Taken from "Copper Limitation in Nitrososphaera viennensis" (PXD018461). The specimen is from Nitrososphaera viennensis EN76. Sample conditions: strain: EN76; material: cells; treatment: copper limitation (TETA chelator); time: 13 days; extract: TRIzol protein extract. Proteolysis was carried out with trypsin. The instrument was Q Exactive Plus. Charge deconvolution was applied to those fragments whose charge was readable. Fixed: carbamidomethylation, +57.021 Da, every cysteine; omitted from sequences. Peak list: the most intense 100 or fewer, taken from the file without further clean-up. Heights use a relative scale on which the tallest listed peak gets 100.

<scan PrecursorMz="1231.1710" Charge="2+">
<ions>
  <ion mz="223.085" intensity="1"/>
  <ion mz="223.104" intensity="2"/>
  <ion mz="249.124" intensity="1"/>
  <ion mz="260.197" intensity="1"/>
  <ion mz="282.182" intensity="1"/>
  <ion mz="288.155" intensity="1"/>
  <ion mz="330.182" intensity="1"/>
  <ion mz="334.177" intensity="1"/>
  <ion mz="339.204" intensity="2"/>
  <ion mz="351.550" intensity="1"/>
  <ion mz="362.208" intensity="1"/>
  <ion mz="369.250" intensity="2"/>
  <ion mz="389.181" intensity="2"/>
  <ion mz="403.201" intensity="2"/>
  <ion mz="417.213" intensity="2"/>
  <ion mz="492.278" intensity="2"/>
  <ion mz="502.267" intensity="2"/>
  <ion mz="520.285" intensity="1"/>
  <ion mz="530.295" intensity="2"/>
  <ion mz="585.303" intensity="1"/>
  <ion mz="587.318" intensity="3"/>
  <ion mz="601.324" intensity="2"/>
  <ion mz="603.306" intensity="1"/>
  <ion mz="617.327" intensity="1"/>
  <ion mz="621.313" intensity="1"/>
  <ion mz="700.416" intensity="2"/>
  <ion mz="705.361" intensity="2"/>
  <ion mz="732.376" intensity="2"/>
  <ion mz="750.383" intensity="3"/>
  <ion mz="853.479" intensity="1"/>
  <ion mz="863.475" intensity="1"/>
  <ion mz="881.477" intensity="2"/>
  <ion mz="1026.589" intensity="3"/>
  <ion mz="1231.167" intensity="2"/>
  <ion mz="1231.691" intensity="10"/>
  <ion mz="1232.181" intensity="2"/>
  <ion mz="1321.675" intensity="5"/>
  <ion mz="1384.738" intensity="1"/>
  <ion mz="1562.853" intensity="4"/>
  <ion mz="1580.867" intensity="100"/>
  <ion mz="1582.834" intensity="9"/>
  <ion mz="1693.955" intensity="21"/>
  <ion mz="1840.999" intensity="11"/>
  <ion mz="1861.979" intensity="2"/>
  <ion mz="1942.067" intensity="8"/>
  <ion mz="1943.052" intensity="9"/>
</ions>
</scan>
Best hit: LGYSVTFLPVTQEGLVRPEDLK (prob. 0.90)
Molecular formula: C113H181N27O34
Precursor error: +0.4 ppm
Matched intensity: 72%
Bonds covered: 9 of 21
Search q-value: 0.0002
Source protein: cysteine desulfurase (iscS, A0A060HK03)
Measured neutral mass: 2460.327 Da
Order not shown by the fragments: L1-Y3, S4-V5, P9-V10, T11-E13, G14-R17, P18-D20, L21-K22
What each peak is: 260.197 [y2 +LK], 601.324 [y5 +PED], 1026.589 [y9], 1384.738 [y12 +TQE], 1580.867 [y14 +PV], 1693.955 [y15 +L], 1840.999 [y16 +F], 1942.067 [y17 +T], 334.177 [b3 +LGY], 520.285 [b5 +SV], 621.313 [b6 +T], 881.477 [b8 +FL], 1562.853 [y14-H2O], 403.201 [b4-H2O], 502.267 [b5-H2O], 603.306 [b6-H2O], 750.383 [b7-H2O], 863.475 [b8-H2O], 853.479 [a8], 1231.167 [parent(2+)], 249.124 [internal TF], 288.155 [internal SVT], 362.208 [internal TFL]